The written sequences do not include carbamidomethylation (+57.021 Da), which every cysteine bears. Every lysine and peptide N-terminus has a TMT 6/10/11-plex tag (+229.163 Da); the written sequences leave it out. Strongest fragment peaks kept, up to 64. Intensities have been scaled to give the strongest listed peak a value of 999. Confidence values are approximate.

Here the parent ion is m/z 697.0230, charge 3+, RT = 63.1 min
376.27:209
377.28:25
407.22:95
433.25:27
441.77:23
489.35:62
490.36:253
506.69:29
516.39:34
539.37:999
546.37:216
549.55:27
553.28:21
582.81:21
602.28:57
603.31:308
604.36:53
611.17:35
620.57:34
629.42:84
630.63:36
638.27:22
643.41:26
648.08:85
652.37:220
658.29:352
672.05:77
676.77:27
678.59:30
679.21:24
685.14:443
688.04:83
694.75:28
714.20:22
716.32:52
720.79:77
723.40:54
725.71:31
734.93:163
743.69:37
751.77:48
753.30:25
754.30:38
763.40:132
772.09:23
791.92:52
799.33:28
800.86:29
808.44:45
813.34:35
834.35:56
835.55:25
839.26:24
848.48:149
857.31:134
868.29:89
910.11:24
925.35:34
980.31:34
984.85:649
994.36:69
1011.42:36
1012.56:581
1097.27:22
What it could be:
1. TSFTSDGSPS(ph)PLGGIK (prob. 0.99)
PTMs: phosphorylation on S10
Formula: C83[13C]8H148N19[15N]2O32P
Calculated monoisotopic mass: 2088.0546 Da
Precursor error: -3.6 ppm
Matched intensity: 52%
Cleavages seen: 9 of 15
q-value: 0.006
Source protein: 5'-3' exoribonuclease 2 (XRN2, Q9H0D6)
Protein positions: 478-493
Cleavage: one end was not made by the enzyme
Order taken from the database: T1-S5, P9-S10, P11-L12
Fragment ions:
376.27  y1
377.28  y1 13C
407.22  y6(2+)
441.77  y7-H3PO4(2+)
489.35  y2
490.36  y8-H3PO4(2+)
506.69  b8(2+)
539.37  y8(2+)
546.37  y3
582.81  y9(2+)
603.31  y4
604.36  y4 13C
723.40  b13-H3PO4(2+)
734.93  b12-H2O(2+)
753.30  b5
800.86  b14(2+)
808.44  b15-H3PO4(2+)
848.48  b15-H2O(2+)
857.31  b15(2+)
868.29  b6
925.35  b7
1012.56  b8

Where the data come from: The sample was sourced from Homo sapiens. Digestion enzyme: trypsin. Spectra were acquired by CID fragmentation; the instrument was Orbitrap Fusion Lumos. Expect fragment mass errors of up to 0.5 m/z.